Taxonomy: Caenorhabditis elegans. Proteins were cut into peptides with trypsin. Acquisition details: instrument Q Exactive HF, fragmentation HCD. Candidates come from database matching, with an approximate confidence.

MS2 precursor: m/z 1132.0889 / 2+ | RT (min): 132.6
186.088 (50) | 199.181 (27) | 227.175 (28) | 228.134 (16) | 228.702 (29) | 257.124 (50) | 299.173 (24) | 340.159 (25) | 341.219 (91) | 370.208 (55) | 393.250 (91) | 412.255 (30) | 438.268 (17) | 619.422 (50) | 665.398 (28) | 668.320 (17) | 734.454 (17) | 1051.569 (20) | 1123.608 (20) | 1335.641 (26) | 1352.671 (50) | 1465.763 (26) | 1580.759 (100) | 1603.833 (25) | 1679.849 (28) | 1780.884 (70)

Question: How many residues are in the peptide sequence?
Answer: 21 residues long.

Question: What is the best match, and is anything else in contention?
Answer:
#1 LINAATVDLDDASTEDLIFVK [very strong]

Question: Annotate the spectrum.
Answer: {"186.088": "NA internal", "199.181": "a2", "227.175": "b2", "228.134": "IN internal", "257.124": "NAA internal", "299.173": "INA internal", "341.219": "b3", "370.208": "INAA internal", "393.250": "y3", "412.255": "b4", "619.422": "y5", "665.398": "b7-H2O", "668.320": "y12-NH3++", "734.454": "y6", "1051.569": "y9", "1335.641": "y12-NH3", "1352.671": "y12", "1465.763": "y13", "1580.759": "y14", "1679.849": "y15", "1780.884": "y16"}

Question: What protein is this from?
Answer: glutamate synthase (NADH) (CELE_W07E11.1, K8F7V7), residues 1479 to 1499.

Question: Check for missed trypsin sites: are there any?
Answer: None.

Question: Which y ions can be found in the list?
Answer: y3, y5, y6, y9, y12, y13, y14, y15 and y16.